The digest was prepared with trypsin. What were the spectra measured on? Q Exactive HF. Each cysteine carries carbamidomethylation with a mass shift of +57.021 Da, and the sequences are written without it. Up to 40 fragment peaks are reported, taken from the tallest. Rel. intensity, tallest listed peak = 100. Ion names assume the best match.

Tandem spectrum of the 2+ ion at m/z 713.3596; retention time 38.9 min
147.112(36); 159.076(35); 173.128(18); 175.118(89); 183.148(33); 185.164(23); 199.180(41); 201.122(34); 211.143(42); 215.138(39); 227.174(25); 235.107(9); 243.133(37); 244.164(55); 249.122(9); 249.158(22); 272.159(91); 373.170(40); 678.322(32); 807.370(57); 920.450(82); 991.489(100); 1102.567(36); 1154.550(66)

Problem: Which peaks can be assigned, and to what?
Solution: y_1 +K 147.11, y_6 678.32, y_7 +E 807.37, y_8 +L 920.45, y_9 +A 991.49, y_10 +Y 1154.55, b_2 +SA 159.08, b_3 +L 272.16, a_3 244.16, int(LE-CO) 215.14, int(YA) 235.11, int(LE) 243.13

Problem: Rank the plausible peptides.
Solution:
- SALYALETETAEK (confident, 99%)

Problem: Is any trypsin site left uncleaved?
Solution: No site was missed.

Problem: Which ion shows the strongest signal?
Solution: m/z 991.489, ion y_9, the last 9 residues (ALETETAEK), charge 1+.

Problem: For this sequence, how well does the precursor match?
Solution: From the calculated m/z, 713.3590, an error of +0.8 ppm follows.

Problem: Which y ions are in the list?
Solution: y1, y6, y7, y8, y9 and y10.